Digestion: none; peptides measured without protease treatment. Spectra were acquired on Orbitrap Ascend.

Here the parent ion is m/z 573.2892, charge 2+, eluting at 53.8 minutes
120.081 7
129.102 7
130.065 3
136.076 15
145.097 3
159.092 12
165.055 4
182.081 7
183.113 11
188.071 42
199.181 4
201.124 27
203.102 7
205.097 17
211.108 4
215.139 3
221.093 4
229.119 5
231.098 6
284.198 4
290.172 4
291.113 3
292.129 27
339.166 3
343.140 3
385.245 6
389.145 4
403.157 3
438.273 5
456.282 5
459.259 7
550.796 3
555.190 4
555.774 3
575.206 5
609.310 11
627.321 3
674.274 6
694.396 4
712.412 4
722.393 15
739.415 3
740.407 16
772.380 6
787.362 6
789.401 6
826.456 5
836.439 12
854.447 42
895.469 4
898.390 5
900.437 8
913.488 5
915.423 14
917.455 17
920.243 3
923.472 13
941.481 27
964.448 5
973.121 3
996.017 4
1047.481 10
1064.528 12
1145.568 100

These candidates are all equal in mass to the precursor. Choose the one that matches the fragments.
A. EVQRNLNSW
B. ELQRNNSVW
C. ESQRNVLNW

A fits best. The counts of b and y ions that match are 9 for A, 2 for B and 2 for C.

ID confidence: near certain, 99%
Identified fragments:
y1 +W	205.097
y2 +S	292.129
y6	789.401
y7 +Q	917.455
b2 +EV	229.119
b5 +QRN	627.321
b6 +L	740.407
b7 +N	854.447
b8 +S	941.481
y3-NH3	389.145
y6-NH3	772.380
y7-NH3	900.437
b2-H2O	211.108
b3-H2O	339.166
b5-H2O	609.310
b6-H2O	722.393
b7-H2O	836.439
b8-H2O	923.472
a2	201.124
a6	712.412
a7	826.456
a8	913.488
p	1145.568
imm(W)	159.092